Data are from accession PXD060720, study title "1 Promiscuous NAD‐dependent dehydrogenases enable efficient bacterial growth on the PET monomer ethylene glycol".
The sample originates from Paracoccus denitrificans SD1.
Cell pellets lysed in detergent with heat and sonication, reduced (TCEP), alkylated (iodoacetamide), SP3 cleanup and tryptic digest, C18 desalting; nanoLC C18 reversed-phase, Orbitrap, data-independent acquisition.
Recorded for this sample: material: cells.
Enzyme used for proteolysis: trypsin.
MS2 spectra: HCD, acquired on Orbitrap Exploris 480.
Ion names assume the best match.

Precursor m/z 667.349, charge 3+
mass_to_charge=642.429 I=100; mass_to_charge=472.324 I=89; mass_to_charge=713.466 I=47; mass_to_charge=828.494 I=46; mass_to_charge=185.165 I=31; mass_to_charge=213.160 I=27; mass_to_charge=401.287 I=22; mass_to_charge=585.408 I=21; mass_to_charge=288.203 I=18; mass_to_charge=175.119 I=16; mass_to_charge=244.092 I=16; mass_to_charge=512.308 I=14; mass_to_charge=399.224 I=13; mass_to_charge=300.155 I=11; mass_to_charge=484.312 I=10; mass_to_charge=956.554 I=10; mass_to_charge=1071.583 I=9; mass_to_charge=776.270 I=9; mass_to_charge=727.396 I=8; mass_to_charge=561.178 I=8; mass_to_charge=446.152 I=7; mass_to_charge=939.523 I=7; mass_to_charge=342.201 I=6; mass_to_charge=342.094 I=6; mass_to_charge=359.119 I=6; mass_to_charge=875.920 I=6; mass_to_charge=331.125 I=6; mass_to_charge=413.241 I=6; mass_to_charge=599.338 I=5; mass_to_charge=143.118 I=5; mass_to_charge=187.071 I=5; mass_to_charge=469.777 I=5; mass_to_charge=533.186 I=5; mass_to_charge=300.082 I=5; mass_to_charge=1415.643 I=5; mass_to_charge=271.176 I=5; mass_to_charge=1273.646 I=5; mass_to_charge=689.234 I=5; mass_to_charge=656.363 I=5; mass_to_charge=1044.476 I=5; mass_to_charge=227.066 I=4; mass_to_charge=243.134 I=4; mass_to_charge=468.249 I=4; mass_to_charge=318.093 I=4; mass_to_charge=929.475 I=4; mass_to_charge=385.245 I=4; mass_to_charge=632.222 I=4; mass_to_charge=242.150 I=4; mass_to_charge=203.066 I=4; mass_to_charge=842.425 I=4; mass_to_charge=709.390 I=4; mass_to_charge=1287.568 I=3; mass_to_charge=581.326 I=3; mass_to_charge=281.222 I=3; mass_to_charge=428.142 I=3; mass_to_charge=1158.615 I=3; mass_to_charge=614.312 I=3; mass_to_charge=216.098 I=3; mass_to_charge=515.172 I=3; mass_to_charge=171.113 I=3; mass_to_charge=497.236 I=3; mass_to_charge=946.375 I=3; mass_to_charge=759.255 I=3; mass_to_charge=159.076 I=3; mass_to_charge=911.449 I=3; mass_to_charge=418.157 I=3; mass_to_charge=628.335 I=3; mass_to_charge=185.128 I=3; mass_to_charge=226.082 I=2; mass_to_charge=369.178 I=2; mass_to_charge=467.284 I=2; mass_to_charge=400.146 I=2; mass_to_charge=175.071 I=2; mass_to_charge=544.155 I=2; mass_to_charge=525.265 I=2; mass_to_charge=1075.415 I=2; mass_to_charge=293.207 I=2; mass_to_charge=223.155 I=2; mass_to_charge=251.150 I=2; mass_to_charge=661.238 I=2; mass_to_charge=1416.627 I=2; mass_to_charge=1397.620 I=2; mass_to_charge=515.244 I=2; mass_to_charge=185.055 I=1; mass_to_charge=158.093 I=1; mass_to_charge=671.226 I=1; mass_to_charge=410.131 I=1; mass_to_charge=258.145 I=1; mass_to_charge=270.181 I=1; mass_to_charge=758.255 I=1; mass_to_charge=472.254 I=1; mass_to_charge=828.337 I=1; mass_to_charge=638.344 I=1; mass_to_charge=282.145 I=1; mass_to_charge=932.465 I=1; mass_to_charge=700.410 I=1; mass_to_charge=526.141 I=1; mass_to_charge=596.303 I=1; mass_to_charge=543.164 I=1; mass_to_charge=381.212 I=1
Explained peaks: 175.12 = y1 +R | 288.20 = y2 +I | 401.29 = y3 +I | 472.32 = y4 +A | 585.41 = y5 +I | 293.21 = y5^2 | 642.43 = y6 +G | 713.47 = y7 +A | 828.49 = y8 +D | 956.55 = y9 +Q | 1071.58 = y10 +D | 1158.62 = y11 +S | 1273.65 = y12 +N[Deamidated] | 213.16 = b2 +VL | 342.20 = b3 +E | 399.22 = b4 +G | 512.31 = b5 +L | 599.34 = b6 +S | 656.36 = b7 +G | 727.40 = b8 +A | 842.43 = b9 +N[Deamidated] | 1044.48 = b11 +SD | 1287.57 = b13 +QD | 158.09 = y1-17 | 271.18 = y2-17 | 939.52 = y9-17 | 469.78 = y9-18^2 | 381.21 = b4-18 | 581.33 = b6-18 | 638.34 = b7-18 | 709.39 = b8-18 | 911.45 = b10-18 | 1397.62 = b15-18 | 185.17 = a2 | 484.31 = a5 | 143.12 = int GL-28 | 159.08 = int EG-28 | 171.11 = int GL | 175.07 = int N[Deamidated]S-28 | 185.06 = int N[Deamidated]S-18 | 185.13 = int IA | 187.07 = int EG | 203.07 = int N[Deamidated]S | 216.10 = int SGA | 242.15 = int AGI | 243.13 = int LE | 244.09 = int DQ | 258.15 = int GLS | 282.15 = int LEG-18 | 300.08 = int N[Deamidated]SD-18 | 300.16 = int LEG | 318.09 = int N[Deamidated]SD | 331.13 = int SDQ | 359.12 = int DQD | 413.24 = int LEGL | 446.15 = int N[Deamidated]SDQ
Proposed sequence: VLEGLSGAN[Deamidated]SDQDAGIAIIR, 99%
Modified residues: deamidation on N9; Formula: C84H142N24O32; Calculated monoisotopic mass: 1999.0222 Da; Intensity explained: 83%; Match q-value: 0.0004; Protein: Chaperonin GroEL (groEL1, A1B877); Residues whose order the peaks leave open: V1-L2